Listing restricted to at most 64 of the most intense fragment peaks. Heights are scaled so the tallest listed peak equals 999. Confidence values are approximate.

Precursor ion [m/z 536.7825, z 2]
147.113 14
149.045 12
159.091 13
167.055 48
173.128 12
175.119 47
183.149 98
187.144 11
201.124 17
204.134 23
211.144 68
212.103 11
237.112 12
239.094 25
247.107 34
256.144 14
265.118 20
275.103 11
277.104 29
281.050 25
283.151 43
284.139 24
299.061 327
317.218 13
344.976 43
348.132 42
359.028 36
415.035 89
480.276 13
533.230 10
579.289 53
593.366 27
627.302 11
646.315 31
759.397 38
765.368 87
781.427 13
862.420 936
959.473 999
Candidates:
  IPPWQFER (99%)
Modifications: none
Molecular formula: C52H73N13O12
Calculated mass: 1071.5502 Da
Precursor mass error: +0.3 ppm
Share of listed intensity explained: 69%
Bonds covered: 5 of 7
Protein match: DNA-directed RNA polymerase III subunit RPC8 (Polr3h, Q9D2C6)
Location: 13-20
Species: Mus musculus
Neutral mass: 1071.550 Da
Order not shown by the fragments: Q5-E7
Matched peaks:
147.113 14 none
149.045 12 none
159.091 13 imm. W
167.055 48 none
173.128 12 none
175.119 47 y1
183.149 98 a2
187.144 11 none
201.124 17 none
204.134 23 none
211.144 68 b2
212.103 11 none
237.112 12 none
239.094 25 none
247.107 34 none
256.144 14 PW-28 internal
265.118 20 none
275.103 11 none
277.104 29 none
281.050 25 none
283.151 43 none
284.139 24 PW internal
299.061 327 none
317.218 13 none
344.976 43 none
348.132 42 none
359.028 36 none
415.035 89 none
480.276 13 none
533.230 10 none
579.289 53 y4
593.366 27 none
627.302 11 none
646.315 31 none
759.397 38 none
765.368 87 y5
781.427 13 none
862.420 936 y6
959.473 999 y7

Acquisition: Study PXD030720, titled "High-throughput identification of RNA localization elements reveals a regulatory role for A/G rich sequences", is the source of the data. Sample origin: Mus musculus. Recorded for this sample: material: RNA pull-down eluate from differentiated neuronal cell lysate; extract: desthiobiotinylated RNA affinity purification. The protease used was trypsin. Instrument | Q Exactive HF. Charge deconvolution was applied to those fragments whose charge was readable.